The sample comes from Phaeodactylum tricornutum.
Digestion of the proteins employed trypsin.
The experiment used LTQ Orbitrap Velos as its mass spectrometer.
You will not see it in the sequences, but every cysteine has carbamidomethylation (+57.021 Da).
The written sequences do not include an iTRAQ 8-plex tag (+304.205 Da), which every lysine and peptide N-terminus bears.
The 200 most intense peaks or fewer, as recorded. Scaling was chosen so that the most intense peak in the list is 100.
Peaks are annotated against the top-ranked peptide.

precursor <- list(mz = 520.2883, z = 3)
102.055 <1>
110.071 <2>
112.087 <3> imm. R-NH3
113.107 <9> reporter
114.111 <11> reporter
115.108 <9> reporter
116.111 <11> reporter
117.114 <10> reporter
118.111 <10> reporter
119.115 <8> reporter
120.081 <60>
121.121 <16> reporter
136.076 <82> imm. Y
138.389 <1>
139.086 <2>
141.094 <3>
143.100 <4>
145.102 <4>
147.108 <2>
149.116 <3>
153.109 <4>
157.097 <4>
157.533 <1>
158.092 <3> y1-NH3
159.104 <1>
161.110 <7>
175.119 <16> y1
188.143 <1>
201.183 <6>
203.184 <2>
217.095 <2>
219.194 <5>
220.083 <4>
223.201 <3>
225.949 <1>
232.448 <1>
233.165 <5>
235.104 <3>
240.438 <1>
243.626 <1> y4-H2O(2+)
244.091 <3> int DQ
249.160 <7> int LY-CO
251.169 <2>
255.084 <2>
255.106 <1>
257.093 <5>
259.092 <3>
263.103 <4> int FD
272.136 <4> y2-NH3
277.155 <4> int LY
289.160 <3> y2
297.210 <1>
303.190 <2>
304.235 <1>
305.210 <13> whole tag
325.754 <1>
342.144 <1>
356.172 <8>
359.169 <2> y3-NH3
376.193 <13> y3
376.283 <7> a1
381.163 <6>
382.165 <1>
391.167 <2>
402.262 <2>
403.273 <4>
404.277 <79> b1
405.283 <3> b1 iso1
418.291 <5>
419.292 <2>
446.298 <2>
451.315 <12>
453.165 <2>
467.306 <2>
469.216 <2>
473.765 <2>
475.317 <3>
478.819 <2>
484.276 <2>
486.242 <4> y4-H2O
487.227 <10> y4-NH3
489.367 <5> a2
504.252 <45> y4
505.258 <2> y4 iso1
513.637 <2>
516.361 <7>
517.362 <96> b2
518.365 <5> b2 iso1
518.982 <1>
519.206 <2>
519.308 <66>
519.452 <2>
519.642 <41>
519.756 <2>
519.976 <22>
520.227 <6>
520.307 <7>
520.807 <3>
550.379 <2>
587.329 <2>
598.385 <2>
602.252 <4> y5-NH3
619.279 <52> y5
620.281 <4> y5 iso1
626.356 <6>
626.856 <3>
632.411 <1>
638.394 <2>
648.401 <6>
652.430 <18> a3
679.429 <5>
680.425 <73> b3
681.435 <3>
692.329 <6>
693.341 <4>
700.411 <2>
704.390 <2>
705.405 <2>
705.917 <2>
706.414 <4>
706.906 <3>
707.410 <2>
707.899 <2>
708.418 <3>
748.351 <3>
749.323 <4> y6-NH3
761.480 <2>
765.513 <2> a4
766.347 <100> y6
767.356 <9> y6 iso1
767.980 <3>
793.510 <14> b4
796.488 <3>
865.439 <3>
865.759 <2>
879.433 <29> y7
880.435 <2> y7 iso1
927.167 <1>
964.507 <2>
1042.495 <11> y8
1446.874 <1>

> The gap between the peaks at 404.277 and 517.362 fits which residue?
The gap is 113.085, which matches leucine or isoleucine (L/I), residue mass 113.084.

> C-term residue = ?
The residue is arginine (R).

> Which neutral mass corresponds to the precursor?
Using (m/z − 1.00728) × 3, the mass is 1557.843 Da.

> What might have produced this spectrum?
{"VLYIFDQSNR": "99%"}

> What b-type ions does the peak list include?
b1, b2, b3 and b4.

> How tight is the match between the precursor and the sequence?
The theoretical m/z is 520.2892, which gives an error of -1.7 ppm.

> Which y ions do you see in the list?
y1, y2, y3, y4, y5, y6, y7 and y8.